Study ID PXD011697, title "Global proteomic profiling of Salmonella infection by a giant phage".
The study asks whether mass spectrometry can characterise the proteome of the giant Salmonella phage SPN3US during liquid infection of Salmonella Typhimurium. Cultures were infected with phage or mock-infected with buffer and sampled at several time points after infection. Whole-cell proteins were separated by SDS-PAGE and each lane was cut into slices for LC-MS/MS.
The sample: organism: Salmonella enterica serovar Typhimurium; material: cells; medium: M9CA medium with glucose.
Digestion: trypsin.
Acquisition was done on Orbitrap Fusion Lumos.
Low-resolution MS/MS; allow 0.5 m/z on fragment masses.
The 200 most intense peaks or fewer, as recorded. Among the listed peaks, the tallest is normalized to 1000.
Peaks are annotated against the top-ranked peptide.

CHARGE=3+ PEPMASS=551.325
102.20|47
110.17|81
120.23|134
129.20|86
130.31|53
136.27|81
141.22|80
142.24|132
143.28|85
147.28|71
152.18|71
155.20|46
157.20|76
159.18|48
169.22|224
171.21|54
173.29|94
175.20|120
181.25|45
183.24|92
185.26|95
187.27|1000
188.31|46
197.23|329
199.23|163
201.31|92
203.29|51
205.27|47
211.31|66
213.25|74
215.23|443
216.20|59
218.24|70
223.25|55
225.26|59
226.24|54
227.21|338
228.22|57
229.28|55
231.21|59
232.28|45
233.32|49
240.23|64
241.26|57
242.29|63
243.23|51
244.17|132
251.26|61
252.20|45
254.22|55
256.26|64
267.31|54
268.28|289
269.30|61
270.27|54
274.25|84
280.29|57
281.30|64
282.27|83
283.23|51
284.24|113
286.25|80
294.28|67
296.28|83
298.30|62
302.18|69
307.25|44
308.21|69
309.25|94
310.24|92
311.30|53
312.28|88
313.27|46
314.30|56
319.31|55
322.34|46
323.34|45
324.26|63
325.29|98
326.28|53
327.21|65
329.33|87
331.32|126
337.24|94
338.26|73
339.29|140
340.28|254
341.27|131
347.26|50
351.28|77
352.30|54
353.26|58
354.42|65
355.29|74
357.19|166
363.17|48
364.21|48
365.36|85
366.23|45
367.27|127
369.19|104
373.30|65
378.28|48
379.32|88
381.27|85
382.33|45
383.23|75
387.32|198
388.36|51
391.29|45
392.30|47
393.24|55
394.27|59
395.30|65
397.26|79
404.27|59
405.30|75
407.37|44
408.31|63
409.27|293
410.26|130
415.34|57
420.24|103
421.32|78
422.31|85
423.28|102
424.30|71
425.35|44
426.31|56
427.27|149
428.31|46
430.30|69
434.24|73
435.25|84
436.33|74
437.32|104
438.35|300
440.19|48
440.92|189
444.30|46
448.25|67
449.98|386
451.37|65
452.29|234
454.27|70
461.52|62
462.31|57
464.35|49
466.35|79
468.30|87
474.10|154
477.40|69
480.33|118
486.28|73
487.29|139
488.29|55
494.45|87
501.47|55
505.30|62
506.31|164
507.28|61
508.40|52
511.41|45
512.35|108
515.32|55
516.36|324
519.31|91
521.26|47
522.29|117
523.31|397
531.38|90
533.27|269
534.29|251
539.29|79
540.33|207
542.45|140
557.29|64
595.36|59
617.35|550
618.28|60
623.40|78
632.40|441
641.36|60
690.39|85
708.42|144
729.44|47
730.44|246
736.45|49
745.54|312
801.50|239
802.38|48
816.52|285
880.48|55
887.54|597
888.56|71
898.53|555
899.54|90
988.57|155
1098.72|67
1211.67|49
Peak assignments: y1 = 175.20 | y2 = 274.25 | y3 = 387.32 | y4 = 516.36 | y5 = 617.35 | y5 2+ = 309.25 | y6 = 730.44 | y7 = 801.50 | y8 = 898.53 | y8 2+ = 449.98 | y9 2+ = 506.31 | y10 = 1098.72 | y11 = 1211.67 | b2 = 215.23 | b3 = 312.28 | b6 = 641.36 | b13 2+ = 690.39 | b2-H2O = 197.23 | b4-H2O = 423.28 | b6-H2O = 623.40 | a2 = 187.27 | a3 = 284.24 | y3 isotope = 388.36 | y5 isotope = 618.28 | y7 isotope = 802.38 | y8 isotope = 899.54
Ranking:
1. TLPELSLPALTEIVR (99%)
Chemical formula: C75H130N18O23; Explained intensity: 25%; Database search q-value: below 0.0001; Measured neutral mass: 1650.953 Da